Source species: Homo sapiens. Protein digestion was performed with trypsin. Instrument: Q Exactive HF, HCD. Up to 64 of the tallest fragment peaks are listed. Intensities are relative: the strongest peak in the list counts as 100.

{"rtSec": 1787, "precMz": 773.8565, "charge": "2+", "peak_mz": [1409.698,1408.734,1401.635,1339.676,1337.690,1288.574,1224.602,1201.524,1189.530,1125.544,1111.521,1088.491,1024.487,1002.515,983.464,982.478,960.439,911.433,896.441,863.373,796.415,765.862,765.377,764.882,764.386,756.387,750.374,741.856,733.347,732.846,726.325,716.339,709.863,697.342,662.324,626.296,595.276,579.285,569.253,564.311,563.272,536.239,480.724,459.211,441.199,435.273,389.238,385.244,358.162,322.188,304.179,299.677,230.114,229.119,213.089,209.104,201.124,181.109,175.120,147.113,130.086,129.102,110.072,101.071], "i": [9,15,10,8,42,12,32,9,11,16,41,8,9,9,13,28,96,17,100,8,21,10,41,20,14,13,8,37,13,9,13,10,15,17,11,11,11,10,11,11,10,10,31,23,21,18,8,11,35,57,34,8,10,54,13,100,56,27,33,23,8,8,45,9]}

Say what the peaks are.
175.12 y1 +R
322.19 y2 +F
579.29 y4 +QE
726.33 y5 +M[Oxidation]
863.37 y6 +H
960.44 y7 +P
480.72 y7²⁺
1088.49 y8 +Q
1189.53 y9 +T
595.28 y9²⁺
716.34 y11²⁺ +LE
229.12 b2 +DL
358.16 b3 +E
459.21 b4 +T
304.18 y2-H2O
662.32 y5-CH4SO
896.44 y7-CH4SO
536.24 y8-NH3²⁺
1125.54 y9-CH4SO
441.20 b4-H2O
569.25 b5-H2O
201.12 a2
741.86 prec-CH4SO²⁺
101.07 Q immonium
110.07 H immonium

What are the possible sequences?
DLETQPHM[Oxidation]QEFR (prob. 99%)
Another precursor seems to contribute: HALLEADVAAHQDR (2+), giving b2 209.10, b4 435.27, b5 564.31, y6 697.34, y8 911.43, y9 982.48, y10 1111.52, y11 1224.60, y12 1337.69